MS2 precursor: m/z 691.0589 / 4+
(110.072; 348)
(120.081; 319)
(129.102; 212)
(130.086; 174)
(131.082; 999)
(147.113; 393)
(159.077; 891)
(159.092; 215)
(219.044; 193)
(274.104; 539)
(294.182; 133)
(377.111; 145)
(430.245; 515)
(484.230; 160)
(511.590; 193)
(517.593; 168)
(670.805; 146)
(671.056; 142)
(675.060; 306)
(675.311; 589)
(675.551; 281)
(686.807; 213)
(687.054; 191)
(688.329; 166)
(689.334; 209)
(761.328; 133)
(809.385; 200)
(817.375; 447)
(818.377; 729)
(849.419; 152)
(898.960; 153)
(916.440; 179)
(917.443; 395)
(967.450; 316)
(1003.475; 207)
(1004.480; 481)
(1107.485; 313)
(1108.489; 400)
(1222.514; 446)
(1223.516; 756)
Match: EIRSQLECHSDQNM[Oxidation]HQAEEWFK 60%; else something unlisted 40%
Fragment annotation:
675.311,precursor-CH4SO++++ isotope
147.113,y1
110.072,imm. H
120.081,imm. F
675.060,precursor-CH4SO++++
159.092,imm. W
686.807,precursor-NH3++++
129.102,y1-H2O
809.385,y6
687.054,precursor-NH3++++ isotope
130.086,y1-NH3
294.182,y2
761.328,b19+++
Probably mixed in: SADCSVEEEPWK, charge 2, m/z 690.29; its peaks: b2 159.077, b3 274.104, b4 377.111, y3 430.245, y5 688.329, y6 817.375, y7 916.440, y8 1003.475

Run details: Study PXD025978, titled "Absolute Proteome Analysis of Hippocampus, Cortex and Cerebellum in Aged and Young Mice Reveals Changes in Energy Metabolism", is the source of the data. The sample analysed here came from Mus musculus. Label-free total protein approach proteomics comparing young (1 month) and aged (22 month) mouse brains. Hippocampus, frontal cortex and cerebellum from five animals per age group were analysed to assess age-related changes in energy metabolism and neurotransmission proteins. The sample: strain: C57BL/10J; extract: SDS lysate, MED FASP LysC and trypsin digest. The proteins were cleaved with trypsin. The mass spectrometer used was Q Exactive HF, with HCD as the fragmentation method.